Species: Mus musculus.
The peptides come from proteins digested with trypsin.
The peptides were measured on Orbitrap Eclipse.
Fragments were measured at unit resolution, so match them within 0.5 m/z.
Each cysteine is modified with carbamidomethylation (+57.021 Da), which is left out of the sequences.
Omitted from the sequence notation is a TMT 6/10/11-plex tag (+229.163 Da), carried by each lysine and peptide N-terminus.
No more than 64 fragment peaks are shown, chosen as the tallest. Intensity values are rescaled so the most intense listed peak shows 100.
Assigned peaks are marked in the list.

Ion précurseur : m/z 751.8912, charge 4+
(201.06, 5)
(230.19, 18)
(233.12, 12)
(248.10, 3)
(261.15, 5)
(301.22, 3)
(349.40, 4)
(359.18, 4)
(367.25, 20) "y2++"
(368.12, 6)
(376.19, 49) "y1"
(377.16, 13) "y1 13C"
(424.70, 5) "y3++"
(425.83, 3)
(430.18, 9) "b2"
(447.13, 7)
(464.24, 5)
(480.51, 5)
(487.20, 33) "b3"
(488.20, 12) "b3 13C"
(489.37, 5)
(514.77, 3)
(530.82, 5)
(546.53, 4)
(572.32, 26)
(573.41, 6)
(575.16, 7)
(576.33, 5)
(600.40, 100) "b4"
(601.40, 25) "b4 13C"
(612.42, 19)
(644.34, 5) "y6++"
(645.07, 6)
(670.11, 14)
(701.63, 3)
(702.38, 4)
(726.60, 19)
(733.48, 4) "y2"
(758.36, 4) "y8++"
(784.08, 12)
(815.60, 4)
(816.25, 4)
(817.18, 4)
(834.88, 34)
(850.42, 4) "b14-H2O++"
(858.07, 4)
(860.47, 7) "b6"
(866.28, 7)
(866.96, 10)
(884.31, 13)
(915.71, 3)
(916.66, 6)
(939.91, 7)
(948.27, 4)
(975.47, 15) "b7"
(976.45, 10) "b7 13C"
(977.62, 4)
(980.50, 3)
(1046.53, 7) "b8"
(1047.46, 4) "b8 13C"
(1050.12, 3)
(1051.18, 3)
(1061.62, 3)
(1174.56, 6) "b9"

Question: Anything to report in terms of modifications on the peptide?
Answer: Yes (oxidation on M16).

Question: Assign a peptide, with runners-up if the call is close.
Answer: {"EAGIPYDAQVTDIDYM(+15.99)EDKK": "99%"}

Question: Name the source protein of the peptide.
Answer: Sucrase-isomaltase, intestinal (Sis, F8VQM5), residues 367 to 386.

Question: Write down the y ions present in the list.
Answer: y1, y2, y3, y6 and y8.

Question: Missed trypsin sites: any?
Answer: The peptide has 1, after K19.

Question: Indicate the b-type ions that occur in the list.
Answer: b2, b3, b4, b6, b7, b8 and b9.